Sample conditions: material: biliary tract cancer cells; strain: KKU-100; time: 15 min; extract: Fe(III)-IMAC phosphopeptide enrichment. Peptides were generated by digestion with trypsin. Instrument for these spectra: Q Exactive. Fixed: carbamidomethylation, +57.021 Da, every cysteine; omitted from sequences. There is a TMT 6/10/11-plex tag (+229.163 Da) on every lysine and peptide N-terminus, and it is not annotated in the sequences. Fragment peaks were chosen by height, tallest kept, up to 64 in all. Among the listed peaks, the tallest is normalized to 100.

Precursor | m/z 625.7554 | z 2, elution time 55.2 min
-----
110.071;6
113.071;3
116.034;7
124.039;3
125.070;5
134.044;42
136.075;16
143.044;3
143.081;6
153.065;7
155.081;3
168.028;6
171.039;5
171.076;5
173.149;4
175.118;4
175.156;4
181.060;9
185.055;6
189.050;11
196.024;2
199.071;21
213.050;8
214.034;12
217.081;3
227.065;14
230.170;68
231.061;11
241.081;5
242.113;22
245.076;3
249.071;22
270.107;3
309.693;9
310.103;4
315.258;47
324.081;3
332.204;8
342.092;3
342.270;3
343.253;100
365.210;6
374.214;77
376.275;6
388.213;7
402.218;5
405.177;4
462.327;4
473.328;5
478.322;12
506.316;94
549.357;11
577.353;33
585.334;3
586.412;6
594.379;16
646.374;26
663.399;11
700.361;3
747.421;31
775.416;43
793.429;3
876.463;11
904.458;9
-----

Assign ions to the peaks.
134.044 is y1 +D, 249.071 is y2 +D, 343.253 is b1 +I, 506.316 is b2 +Y, 577.353 is b3 +A, 116.034 is y1-18, 231.061 is y2-18, 646.374 is b4-98, 775.416 is b5-98, 904.458 is b6-98, 315.258 is a1, 478.322 is a2, 549.357 is a3, 217.081 is int(ED-28), 227.065 is int(ED-18), 245.076 is int(ED), 136.075 is imm(Y), 230.170 is cleaved tag

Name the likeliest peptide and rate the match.
IYAS[Phospho]EEDD (0.99)